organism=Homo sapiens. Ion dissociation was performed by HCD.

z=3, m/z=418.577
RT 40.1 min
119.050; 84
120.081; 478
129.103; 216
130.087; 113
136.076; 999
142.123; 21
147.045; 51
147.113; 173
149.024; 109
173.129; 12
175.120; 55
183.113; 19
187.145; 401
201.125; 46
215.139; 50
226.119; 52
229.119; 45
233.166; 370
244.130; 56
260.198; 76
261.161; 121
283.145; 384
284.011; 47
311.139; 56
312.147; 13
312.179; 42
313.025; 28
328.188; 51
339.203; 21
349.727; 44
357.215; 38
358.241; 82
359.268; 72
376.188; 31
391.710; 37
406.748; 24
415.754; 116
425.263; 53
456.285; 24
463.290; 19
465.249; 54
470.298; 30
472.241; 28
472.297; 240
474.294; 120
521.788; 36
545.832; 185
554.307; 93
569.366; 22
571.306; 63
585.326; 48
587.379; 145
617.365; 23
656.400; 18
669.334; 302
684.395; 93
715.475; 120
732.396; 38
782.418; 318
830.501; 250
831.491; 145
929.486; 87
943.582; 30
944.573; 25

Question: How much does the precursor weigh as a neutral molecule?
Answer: That works out to 1252.709 Da: (m/z − 1.00728) × 3.

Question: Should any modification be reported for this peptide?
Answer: No, none.

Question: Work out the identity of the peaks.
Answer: {"147.11": "y1 +K", "260.20": "y2 +I", "359.27": "y3 +V", "474.29": "y4 +D", "587.38": "y5 +I", "715.48": "y6 +K", "358.24": "y6++", "830.50": "y7 +D", "415.75": "y7++", "943.58": "y8 +L", "472.30": "y8++", "545.83": "y9++ +F", "311.14": "b2 +YF", "554.31": "b9++", "129.10": "y1-H2O", "130.09": "y1-NH3", "456.29": "y4-H2O", "569.37": "y5-H2O", "349.73": "y6-NH3++", "406.75": "y7-H2O++", "463.29": "y8-H2O++", "283.15": "a2", "201.13": "int(LD-CO)", "229.12": "int(LD)", "233.17": "int(FL-CO)", "244.13": "int(DK)", "261.16": "int(FL)", "328.19": "int(IDV)", "357.22": "int(LDK)", "376.19": "int(FLD)", "470.30": "int(LDKI)", "472.24": "int(DKID)", "120.08": "imm(F)", "136.08": "imm(Y)"}

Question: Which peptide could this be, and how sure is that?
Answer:
1) YFLDKIDVIK (confidence 99%)

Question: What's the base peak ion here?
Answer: m/z 136.076 represents imm(Y), namely the immonium ion of tyrosine.

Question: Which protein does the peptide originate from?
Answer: Guanine nucleotide-binding protein G(s) subunit alpha isoforms short (GNAS, P63092), residues 177 to 186.

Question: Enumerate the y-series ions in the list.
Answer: y1, y2, y3, y4, y5, y6, y7, y8 and y9.